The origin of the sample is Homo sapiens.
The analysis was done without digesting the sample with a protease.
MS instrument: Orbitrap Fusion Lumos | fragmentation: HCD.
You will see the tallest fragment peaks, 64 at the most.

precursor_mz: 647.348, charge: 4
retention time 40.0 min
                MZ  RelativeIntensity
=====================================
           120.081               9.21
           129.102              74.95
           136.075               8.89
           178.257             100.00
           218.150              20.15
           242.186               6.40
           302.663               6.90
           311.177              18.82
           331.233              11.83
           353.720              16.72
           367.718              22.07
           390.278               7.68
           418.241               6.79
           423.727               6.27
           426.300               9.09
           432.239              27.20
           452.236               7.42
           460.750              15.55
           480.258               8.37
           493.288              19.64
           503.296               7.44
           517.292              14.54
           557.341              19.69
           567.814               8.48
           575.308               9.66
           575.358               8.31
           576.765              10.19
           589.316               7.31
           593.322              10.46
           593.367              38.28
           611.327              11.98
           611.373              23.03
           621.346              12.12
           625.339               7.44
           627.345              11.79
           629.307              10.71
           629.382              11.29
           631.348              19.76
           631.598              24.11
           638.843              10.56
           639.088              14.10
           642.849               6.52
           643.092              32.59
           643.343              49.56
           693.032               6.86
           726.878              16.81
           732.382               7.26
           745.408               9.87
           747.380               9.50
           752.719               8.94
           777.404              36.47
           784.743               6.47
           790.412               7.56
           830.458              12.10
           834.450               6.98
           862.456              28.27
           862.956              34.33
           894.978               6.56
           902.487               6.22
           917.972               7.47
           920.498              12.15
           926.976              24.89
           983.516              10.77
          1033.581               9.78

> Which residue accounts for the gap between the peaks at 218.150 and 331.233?
The match is leucine or isoleucine (L/I): gap 113.083, residue mass 113.084.

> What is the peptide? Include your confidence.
{"KLNHQLEGLTFQM[Oxidation]KKNAEELKA": "confident, 99%"}

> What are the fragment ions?
y2: 218.150
y3: 331.233
y5: 589.316
y8: 902.487
y12 2+: 726.878
y13 2+: 777.404
y15 2+: 862.456
y15 3+: 575.308
y16 2+: 926.976
y17 2+: 983.516
b2: 242.186
b4: 493.288
b5: 621.346
b5 2+: 311.177
b6 2+: 367.718
b7 2+: 432.239
b8: 920.498
b8 2+: 460.750
b9: 1033.581
b9 2+: 517.292
b10 2+: 567.814
b19 3+: 752.719
b20 3+: 790.412
y13-CH4SO 2+: 745.408
y15-CH4SO 2+: 830.458
y16-CH4SO 2+: 894.978
y16-H2O 2+: 917.972
b5-NH3 2+: 302.663
b7-NH3 2+: 423.727
b8-NH3 2+: 452.236
parent-CH4SO 4+: 631.348
parent-H2O 4+: 642.849
parent-NH3 4+: 643.092
imm(F): 120.081
parent-CH4SO 4+ isotope: 631.598
parent-NH3 4+ isotope: 643.343
y15 2+ isotope: 862.956

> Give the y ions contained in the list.
y2, y3, y5, y8, y12, y13, y15, y16 and y17.